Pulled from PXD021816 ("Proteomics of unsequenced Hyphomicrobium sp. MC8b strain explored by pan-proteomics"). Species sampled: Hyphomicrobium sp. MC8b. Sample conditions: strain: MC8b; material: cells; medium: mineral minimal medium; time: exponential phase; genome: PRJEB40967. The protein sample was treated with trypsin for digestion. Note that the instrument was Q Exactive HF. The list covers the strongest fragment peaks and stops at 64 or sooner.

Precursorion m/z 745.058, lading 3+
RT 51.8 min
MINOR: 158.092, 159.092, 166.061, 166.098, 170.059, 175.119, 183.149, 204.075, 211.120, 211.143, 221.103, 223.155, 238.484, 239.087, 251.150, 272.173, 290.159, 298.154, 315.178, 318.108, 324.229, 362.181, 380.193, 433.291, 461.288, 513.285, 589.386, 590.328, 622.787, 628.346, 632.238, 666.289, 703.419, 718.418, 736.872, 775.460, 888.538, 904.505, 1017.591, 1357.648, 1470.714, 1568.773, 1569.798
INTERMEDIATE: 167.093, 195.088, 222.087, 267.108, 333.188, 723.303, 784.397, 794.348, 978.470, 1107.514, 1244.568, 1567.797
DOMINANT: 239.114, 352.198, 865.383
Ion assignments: y1 +R = 175.119, y3 +TG = 333.188, y6 +SMD = 666.289, y7 +G = 723.303, y8 +A = 794.348, y9 +A = 865.383, y10 +I = 978.470, y11 +E = 1107.514, y12 +H = 1244.568, y12^2+ = 622.787, y13 +L = 1357.648, y14 +L = 1470.714, y15 +P = 1567.797, y15^2+ = 784.397, b2 +TH = 239.114, b3 +I = 352.198, b10^2+ = 628.346, y1-NH3 = 158.092, y3-H2O = 315.178, b2-H2O = 221.103, a2 = 211.120, int PL-CO = 183.149, int PL = 211.143, int HI-CO = 223.155, int HI = 251.150, int HE = 267.108, int PLL = 324.229, int LHE-H2O = 362.181, int LHE = 380.193, int PLLH = 461.288, int PLLHE = 590.328, immonium W = 159.092
Call: THIWKPLLHEIAAGSMDTGR (prob. 99%)
Mods: none; Formula: C99H157N29O28S; Intensity explained: 77%; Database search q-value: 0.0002; Measured neutral mass: 2232.152 Da; Order not fixed by the main ion series: T1-H2, W4-K5, S15-D17, T18-G19